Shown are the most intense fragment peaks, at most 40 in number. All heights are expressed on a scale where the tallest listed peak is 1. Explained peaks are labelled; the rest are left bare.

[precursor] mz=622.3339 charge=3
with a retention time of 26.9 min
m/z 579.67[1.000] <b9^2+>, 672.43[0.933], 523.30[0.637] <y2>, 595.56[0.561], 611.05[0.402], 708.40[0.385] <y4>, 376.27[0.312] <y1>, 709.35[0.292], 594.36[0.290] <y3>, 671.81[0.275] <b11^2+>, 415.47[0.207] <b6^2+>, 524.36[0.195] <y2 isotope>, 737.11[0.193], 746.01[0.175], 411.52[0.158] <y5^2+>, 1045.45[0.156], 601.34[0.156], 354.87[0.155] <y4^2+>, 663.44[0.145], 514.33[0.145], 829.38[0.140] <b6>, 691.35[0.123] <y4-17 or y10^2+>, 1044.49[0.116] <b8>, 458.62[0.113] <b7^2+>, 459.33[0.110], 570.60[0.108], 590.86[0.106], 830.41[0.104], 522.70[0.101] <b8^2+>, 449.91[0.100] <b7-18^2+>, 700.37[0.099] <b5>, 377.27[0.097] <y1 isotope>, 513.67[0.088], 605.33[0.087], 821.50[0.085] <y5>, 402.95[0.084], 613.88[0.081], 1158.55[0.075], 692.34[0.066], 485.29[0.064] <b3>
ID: [+229.1629]-GPTSQESQLNAM[+15.9949]K[+229.1629]
Estimated confidence: near certain
PTMs: a TMT 6/10/11-plex tag on the N-terminus, oxidation on M12 and a TMT 6/10/11-plex tag on K13
Elemental formula: C72[13C]8H135N19[15N]2O27S
Calculated mass: 1863.9766 Da
Error: +1.7 ppm
Cleavages seen: 9 of 12
Species: Homo sapiens
Measured neutral mass: 1863.980 Da
Stretches of unproven order: G1-T3, S4-Q5

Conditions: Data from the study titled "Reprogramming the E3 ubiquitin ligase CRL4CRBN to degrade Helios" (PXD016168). In terms of species, the sample is from Homo sapiens. Sample details: run type: fraction series; strain: Jurkat; material: cells; health: T-cell acute lymphoblastic leukemia cell line; time: 4 hours; tmt channels: vehicle (DMSO) x3, ALV1 1 µM, ALV2 1 µM; fraction: 6. The protease used was trypsin. Mass spectrometer Orbitrap Fusion Lumos, fragmentation CID. Fragments were measured at unit resolution, so match them within 0.5 m/z.